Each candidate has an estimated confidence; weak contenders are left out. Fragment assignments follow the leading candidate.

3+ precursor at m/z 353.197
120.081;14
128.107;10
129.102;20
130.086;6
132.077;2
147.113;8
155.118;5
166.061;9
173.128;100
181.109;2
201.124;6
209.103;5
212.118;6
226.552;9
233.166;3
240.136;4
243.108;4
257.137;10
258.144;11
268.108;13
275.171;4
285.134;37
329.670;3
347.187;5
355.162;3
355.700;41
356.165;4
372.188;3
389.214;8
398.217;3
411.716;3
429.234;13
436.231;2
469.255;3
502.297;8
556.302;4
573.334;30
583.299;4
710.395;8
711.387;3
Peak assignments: immonium F (120.081), y1-H2O (129.102), y1-NH3 (130.086), y1 (147.113), a2 (173.128), int(HA-CO) (181.109), b2 (201.124), int(HA) (209.103), int(NQ) (243.108), int(FH-CO) (257.137), y2-NH3 (258.144), y2 (275.171), int(FH) (285.134), y6-NH3++ (347.187), y6++ (355.700), y3-NH3 (372.188), y3 (389.214), int(IFH) (398.217), y7++ (429.234), int(HALN) (436.231), int(IFHA) (469.255), y4 (502.297), y5 (573.334), y6 (710.395)
Best candidate: SIFHALNQK
Chance of being right: 0.99
Competing matches: -
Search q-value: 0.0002 | Protein's organism: Fervidobacterium pennivorans

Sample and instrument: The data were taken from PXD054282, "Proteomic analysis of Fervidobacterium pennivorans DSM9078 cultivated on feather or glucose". The sample comes from Fervidobacterium pennivorans DSM 9078. Sample conditions: strain: DSM 9078; genome: CP003260. Protein digestion was performed with trypsin. The experiment used Orbitrap Exploris 480 as its mass spectrometer.